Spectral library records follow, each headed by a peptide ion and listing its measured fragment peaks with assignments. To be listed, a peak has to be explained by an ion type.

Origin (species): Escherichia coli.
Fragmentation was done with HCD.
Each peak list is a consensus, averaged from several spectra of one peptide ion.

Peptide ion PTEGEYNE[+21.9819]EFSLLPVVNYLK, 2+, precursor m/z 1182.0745
120.081 27 imm. F
129.102 58 y1-H2O
130.086 32 y1-NH3
136.076 97 imm. Y
147.113 91 y1
171.113 75 a2
181.097 55 b2-H2O
199.108 61 b2
260.197 89 y2
288.120 20 internal TEG
296.198 32 internal PVV
310.141 46 b3-H2O
328.151 27 b3
377.184 29 internal VNY
385.174 28 b4
410.241 53 internal PVVN
423.260 41 y3
486.223 33 a5
514.214 45 b5
520.277 19 y4-NH3
537.305 44 y4
573.306 21 internal PVVNY
636.375 26 y5
1305.506 31 b11
1390.593 43 a12
1418.578 56 b12
1419.559 27 b12 13C
1503.662 100 a13
1531.654 74 b13
1572.835 31 y13
1686.871 31 y14
1699.783 54 a15
1727.805 21 b15
1849.959 24 y15
Assignment confidence: confident

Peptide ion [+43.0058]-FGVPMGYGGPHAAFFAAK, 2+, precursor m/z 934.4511
110.071 5 imm. H
120.081 23 imm. F
129.102 24 y1-H2O
130.086 9 y1-NH3
136.076 7 imm. Y
147.113 17 y1
163.086 13 a1
191.081 24 b1
197.128 4 internal VP
200.139 5 y2-H2O
201.105 13 internal PM-CO
201.123 4 y2-NH3
218.150 15 y2
229.100 10 internal PM
248.103 100 b2
254.150 3 internal GVP
286.122 17 internal PMG
289.186 11 y3
290.148 4 internal AAF
319.176 27 a3
347.171 16 b3
436.255 9 y4
449.185 5 internal PMGY
583.325 5 y5
647.322 17 y13^2
654.363 8 y6
712.842 8 y14^2
725.396 7 y7
761.369 74 y15^2
959.514 11 y9
960.505 4 y9 13C
1016.529 8 y10
1073.551 22 y11
1236.611 7 y12
1293.639 18 y13
1424.669 6 y14
1521.727 42 y15
Assignment confidence: confident

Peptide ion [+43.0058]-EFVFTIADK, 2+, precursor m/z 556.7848
102.055 39 imm. E
120.081 55 imm. F
129.102 9 y1-H2O
130.086 4 y1-NH3
145.061 37 a1
147.113 11 y1
173.056 100 b1
185.128 2 internal IA
187.144 5 internal TI-CO
215.139 5 internal TI
219.149 18 internal FV-CO
221.128 4 internal FT-CO
231.112 10 internal FT-H2O
244.128 3 y2-H2O
247.143 11 internal FV
249.123 16 internal FT
262.139 19 y2
286.177 2 internal TIA
292.128 3 a2
300.156 3 internal IAD
315.166 2 y3-H2O
320.124 42 b2
330.180 6 internal VFT-H2O
333.176 37 y3
344.196 12 internal FTI-H2O
348.191 6 internal VFT
362.207 3 internal FTI
391.199 3 a3
394.213 2 internal FVF
401.204 4 internal TIAD
419.191 7 b3
433.241 3 internal FTIA
446.260 19 y4
495.259 5 internal FVFT
547.308 27 y5
548.275 3 precursor-NH3^2
676.366 6 y6-H2O
694.376 59 y6
775.431 2 y7-H2O
793.445 21 y7
940.513 15 y8
Assignment confidence: confident

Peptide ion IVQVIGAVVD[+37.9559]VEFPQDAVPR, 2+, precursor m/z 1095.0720
101.071 29 imm. Q
112.087 10 imm. R-NH3
120.081 20 imm. F
158.093 7 y1-NH3
175.119 45 y1
185.165 32 a2
197.129 9 internal VP
213.160 28 b2
226.119 7 internal PQ
255.145 35 y2-NH3
272.172 61 y2
313.224 6 a3
341.146 11 internal PQD
371.241 9 y3
412.184 8 internal PQDA
442.278 100 y4
540.281 17 y5-NH3
557.307 9 y5
647.275 13 y11-NH3^2
782.416 18 y7
929.487 23 y8
1032.545 18 b10
1040.518 9 y9-H2O
1058.527 12 y9
1086.065 19 precursor-H2O^2
1086.564 28 precursor-NH3^2
1103.615 30 a11
1131.611 15 b11
1157.598 18 y10
1260.662 9 b12
1747.863 12 b16
Assignment confidence: confident